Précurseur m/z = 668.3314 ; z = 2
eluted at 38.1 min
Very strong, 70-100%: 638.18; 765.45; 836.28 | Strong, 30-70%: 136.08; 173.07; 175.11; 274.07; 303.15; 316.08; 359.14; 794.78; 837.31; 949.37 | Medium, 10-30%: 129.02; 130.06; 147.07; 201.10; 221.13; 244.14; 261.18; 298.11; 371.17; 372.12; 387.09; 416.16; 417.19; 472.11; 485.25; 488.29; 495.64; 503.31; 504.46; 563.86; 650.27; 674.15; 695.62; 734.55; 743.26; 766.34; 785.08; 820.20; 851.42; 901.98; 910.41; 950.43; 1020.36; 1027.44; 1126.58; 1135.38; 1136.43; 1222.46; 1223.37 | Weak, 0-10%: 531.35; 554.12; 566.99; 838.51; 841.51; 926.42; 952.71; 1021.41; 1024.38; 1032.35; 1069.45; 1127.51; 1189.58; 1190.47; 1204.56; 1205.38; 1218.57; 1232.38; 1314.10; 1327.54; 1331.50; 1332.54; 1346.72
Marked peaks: 147.07 [y1 +K], 261.18 [y2 +N], 650.27 [y5 +NFQ], 836.28 [y7 +GE], 949.37 [y8 +L], 1020.36 [y9 +A], 1135.38 [y10 +D], 1222.46 [y11 +S], 201.10 [b2 +IS], 316.08 [b3 +D], 387.09 [b4 +A], 1189.58 [b11], 129.02 [y1-H2O], 244.14 [y2-NH3], 371.17 [y3-H2O], 372.12 [y3-NH3], 1204.56 [y11-H2O], 298.11 [b3-H2O], 173.07 [a2], 359.14 [a4], 472.11 [a5], 837.31 [y7 M+1], 950.43 [y8 M+1], 1021.41 [y9 M+1]
What it could be:
  ISDALGENFQNK - very likely
Chemical formula: C57H90N16O21
Theoretical neutral mass: 1334.6466 Da
Matched intensity: 41%
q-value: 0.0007
From protein: Protein transport protein Sec31A (sec31b.L, A0A8J1L4K5)
Protein positions: 502-513
Species: Xenopus laevis

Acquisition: Source species: Xenopus laevis. Conditions of this sample: material: egg extract; extract: biotinylated H3.3 N-terminal tail peptide pull-down, streptavidin beads. Proteins were digested with trypsin. Instrument = Orbitrap Fusion; fragmentation = HCD. Fragment masses are of low resolution, good to about 0.5 m/z.